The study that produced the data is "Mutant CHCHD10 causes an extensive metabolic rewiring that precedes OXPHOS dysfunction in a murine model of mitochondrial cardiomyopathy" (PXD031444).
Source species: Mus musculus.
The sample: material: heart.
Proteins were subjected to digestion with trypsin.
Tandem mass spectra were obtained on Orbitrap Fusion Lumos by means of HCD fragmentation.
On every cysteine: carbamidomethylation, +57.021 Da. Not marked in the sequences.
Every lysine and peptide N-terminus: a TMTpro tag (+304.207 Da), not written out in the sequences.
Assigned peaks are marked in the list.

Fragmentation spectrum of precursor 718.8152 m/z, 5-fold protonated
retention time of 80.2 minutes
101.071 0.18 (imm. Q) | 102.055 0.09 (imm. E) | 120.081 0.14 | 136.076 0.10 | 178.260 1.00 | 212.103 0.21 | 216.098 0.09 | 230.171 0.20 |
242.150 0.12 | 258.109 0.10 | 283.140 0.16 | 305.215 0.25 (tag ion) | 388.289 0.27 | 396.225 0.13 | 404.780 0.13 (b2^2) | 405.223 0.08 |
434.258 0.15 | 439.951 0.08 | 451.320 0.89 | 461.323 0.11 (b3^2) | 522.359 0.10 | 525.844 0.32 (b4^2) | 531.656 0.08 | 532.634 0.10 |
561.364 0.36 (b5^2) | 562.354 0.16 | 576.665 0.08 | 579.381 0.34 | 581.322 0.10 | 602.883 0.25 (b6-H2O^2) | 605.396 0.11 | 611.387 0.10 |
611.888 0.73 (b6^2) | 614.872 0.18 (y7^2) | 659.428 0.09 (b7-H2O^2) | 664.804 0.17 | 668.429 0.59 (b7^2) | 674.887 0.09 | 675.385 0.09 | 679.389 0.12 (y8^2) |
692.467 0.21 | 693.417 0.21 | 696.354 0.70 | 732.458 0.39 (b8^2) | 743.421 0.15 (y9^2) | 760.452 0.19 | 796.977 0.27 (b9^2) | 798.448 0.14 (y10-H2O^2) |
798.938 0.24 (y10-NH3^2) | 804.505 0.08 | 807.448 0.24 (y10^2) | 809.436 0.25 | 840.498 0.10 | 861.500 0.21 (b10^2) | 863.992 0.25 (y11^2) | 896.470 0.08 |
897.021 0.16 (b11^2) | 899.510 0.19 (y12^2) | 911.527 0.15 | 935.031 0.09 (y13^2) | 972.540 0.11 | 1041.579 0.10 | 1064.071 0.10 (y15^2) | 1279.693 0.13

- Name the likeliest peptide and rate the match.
  AKLEATLQEEAAIQQEHLEELKR
Estimated confidence: near certain, 99%
Competing matches: none

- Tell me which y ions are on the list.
  y7, y8, y9, y10, y11, y12, y13 and y15.

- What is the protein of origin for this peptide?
  Mitochondrial proton/calcium exchanger protein (Letm1, Q9Z2I0), residues 463 to 485.